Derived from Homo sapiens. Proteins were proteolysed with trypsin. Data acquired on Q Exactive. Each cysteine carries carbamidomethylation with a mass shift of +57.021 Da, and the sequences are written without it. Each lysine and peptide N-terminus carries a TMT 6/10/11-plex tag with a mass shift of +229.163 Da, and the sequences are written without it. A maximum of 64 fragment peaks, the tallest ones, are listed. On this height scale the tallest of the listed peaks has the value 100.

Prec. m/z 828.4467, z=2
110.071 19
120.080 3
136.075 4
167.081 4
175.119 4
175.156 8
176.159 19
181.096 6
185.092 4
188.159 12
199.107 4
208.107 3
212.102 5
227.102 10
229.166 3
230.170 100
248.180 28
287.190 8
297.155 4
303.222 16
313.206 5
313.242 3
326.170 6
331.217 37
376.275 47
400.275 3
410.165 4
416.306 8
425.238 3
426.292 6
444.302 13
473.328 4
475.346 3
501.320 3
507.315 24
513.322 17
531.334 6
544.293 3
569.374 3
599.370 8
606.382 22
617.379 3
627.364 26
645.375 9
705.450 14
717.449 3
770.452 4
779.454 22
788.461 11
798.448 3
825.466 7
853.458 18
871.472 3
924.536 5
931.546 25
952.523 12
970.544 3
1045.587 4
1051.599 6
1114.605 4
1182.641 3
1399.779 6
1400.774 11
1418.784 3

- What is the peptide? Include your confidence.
    TIS(ph)NPEVVMK (99%)

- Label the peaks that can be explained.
  y1 = 376.275, y2 = 507.315, y3 = 606.382, y4 = 705.450, y6 = 931.546, y7 = 1045.587, b1 = 331.217, b2 = 444.302, y8-H3PO4 = 1114.605, b2-H2O = 426.292, b3-H3PO4 = 513.322, b4-H3PO4 = 627.364, b6-H3PO4 = 853.458, b7-H3PO4 = 952.523, b8-H3PO4 = 1051.599, b9-H3PO4 = 1182.641, a1 = 303.222, a2 = 416.306, precursor-H3PO4²⁺ = 779.454, int(PE-CO) = 199.107, int(NP) = 212.102, int(PE) = 227.102, int(PEV) = 326.170, int(PEVV) = 425.238, whole tag = 230.170